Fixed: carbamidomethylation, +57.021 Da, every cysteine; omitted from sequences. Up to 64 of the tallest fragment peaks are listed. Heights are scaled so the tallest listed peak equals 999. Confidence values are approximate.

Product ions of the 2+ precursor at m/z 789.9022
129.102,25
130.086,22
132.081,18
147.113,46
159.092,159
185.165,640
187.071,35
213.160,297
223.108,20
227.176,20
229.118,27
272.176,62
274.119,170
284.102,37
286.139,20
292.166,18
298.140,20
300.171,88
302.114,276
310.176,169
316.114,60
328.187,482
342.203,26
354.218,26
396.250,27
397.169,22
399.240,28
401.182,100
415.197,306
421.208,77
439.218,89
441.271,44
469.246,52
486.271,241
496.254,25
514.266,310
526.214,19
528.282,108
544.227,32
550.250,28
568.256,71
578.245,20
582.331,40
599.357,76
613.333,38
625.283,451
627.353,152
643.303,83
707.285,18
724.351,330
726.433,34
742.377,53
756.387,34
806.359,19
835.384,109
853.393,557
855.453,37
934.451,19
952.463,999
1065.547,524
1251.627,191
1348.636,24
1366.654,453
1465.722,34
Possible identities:
  LVDWLVEVGEEYK - 0.99
Modified residues: none; Formula: C74H111N15O23; Monoisotopic mass: 1577.7977 Da; Mass error: -5.0 ppm; Share of listed intensity explained: 92%; Observed mass: 1577.790 Da
Peak identities:
147.11 → y1
310.18 → y2
439.22 → y3
568.26 → y4
625.28 → y5
724.35 → y6
853.39 → y7
952.46 → y8
1065.55 → y9
1251.63 → y10
1366.65 → y11
1465.72 → y12
213.16 → b2
328.19 → b3
514.27 → b4
627.35 → b5
129.10 → y1-H2O
130.09 → y1-NH3
292.17 → y2-H2O
421.21 → y3-H2O
550.25 → y4-H2O
835.38 → y7-H2O
934.45 → y8-H2O
1348.64 → y11-H2O
496.25 → b4-H2O
185.17 → a2
486.27 → a4
599.36 → a5
187.07 → int. GE
229.12 → int. VE
272.18 → int. WL-CO
274.12 → int. DW-CO
286.14 → int. EVG
300.17 → int. WL
302.11 → int. DW
316.11 → int. GEE
342.20 → int. LVE
399.24 → int. WLV
401.18 → int. VDW
415.20 → int. DWL
441.27 → int. LVEV
528.28 → int. WLVE
159.09 → imm W

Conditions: Sample species: Homo sapiens. Fragmentation by HCD.